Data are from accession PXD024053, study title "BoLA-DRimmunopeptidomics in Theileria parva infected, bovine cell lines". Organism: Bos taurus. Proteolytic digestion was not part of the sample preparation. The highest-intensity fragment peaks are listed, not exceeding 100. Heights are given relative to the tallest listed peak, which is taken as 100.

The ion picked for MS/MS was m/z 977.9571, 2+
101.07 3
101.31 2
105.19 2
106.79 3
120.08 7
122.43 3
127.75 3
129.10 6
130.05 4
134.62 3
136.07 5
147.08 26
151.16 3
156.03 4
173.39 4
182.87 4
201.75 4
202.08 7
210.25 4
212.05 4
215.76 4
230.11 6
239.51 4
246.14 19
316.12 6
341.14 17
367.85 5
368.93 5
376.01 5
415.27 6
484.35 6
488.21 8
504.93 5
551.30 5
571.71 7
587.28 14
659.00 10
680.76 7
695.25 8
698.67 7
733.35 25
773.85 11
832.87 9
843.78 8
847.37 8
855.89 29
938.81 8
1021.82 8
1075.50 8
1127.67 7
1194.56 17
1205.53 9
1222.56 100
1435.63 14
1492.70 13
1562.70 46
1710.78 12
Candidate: SNNFDLNRNFPDQFVQ
Conf.: 99%
Chemical formula: C86H123N25O28; Calculated mass: 1953.8969 Da; Intensity explained: 56%; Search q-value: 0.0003; Source protein: Carboxypeptidase D (CPD, E1BLR9); Position in protein: 627-642; Taxon: Bos taurus; Neutral mass: 1953.900 Da
What each peak is:
m/z 1222.56: b10
m/z 1562.70: b13
m/z 147.08: y1
m/z 733.35: y6
m/z 246.14: y2
m/z 341.14: int(PDQ)
m/z 1194.56: a10
m/z 587.28: int(PDQFV)
m/z 1492.70: y12
m/z 1205.53: b10-NH3
m/z 488.21: int(FPDQ)
m/z 1075.50: b9
m/z 202.08: b2
m/z 120.08: imm F
m/z 316.12: b3
m/z 130.05: y1-NH3
m/z 101.07: imm Q